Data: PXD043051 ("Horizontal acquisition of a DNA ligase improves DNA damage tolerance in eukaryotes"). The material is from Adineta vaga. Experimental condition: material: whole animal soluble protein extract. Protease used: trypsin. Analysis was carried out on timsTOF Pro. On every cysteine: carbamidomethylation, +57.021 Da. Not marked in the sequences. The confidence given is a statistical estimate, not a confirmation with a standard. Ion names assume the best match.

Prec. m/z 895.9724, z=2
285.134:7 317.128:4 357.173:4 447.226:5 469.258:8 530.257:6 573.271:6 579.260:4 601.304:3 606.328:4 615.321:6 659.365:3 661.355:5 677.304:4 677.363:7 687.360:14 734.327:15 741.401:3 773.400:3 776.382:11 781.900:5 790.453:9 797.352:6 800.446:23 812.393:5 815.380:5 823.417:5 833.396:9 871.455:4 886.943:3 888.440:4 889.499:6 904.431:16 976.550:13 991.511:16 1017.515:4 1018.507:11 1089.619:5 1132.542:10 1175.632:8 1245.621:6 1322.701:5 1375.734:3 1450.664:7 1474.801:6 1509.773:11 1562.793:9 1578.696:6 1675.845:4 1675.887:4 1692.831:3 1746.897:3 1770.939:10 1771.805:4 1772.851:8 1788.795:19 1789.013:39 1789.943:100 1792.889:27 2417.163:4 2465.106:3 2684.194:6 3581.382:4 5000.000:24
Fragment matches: 823.417 y7 | 991.511 y9 | 1175.632 y11 | 1322.701 y12 | 285.134 b2 | 469.258 b4 | 687.360 b6 | 800.446 b7 | 659.365 a6
Potential peptides: {"HFAIFAIPAPSEYSLK": 0.90}
Chemical formula: C87H127N19O22
Theoretical neutral mass: 1789.9403 Da
Backbone bonds with an ion: 6 of 15
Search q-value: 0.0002
Residues the ladder does not order: H1-F2, A3-I4, P8-A9, P10-K16